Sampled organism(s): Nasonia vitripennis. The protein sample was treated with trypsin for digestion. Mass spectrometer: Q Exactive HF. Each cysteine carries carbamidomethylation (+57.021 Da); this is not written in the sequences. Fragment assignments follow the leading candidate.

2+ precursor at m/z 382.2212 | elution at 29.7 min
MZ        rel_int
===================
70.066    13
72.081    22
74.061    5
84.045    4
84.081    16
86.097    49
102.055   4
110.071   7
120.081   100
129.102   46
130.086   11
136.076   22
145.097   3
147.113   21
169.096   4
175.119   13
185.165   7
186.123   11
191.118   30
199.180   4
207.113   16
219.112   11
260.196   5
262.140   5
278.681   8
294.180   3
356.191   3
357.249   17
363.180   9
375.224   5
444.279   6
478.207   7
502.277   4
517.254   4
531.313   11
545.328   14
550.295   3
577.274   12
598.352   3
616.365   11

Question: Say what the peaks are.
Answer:
147.113: y1 +K
260.196: y2 +L
357.249: y3 +P
444.279: y4 +S
545.328: y5 +T
616.365: y6 +A
219.112: b2 +FA
129.102: y1-H2O
130.086: y1-NH3
598.352: y6-H2O
191.118: a2
70.066: imm. P
74.061: imm. T
84.081: imm. K-NH3
86.097: imm. L/I
120.081: imm. F

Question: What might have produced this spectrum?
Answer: FATSPLK
Match probability: 99%

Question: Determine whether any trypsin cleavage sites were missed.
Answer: It has none.

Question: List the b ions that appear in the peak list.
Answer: b2.

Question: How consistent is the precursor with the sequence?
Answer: m/z (calc) = 382.2211; error = +0.3 ppm.

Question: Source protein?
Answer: Protein transport protein Sec31A (A0A7M7PZU5), residues 249 to 255 (not unique: other genes encoding it, 4).